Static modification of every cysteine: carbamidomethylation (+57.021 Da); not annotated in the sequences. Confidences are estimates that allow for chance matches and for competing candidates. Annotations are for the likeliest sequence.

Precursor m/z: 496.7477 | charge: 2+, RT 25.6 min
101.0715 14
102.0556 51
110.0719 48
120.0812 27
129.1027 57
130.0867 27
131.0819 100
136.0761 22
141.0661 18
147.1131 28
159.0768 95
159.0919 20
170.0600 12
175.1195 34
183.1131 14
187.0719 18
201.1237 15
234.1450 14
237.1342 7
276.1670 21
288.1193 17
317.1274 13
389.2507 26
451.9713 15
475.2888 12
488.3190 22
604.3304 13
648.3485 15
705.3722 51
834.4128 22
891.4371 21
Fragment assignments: {"175.1195": "y1", "276.1670": "y2", "389.2507": "y3", "488.3190": "y4", "648.3485": "y5", "705.3722": "y6", "834.4128": "y7", "891.4371": "y8", "159.0768": "b2", "288.1193": "b3", "141.0661": "b2-H2O", "131.0819": "a2", "187.0719": "internal GE", "317.1274": "internal GCV", "102.0556": "Imm-E"}
Likeliest peptide: TGEGCVITR 0.99
PTMs: only the fixed ones | Formula: C39H69N13O15S | Calculated mass: 991.4757 Da | Error: +5.2 ppm | Share of listed intensity explained: 60% | Order not fixed by the main ion series: none

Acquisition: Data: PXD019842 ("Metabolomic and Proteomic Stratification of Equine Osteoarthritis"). The sample material stems from Equus caballus. The sample: material: synovial fluid; extract: ProteoMiner depleted. Cleavage enzyme: trypsin. Spectra were acquired on Q Exactive.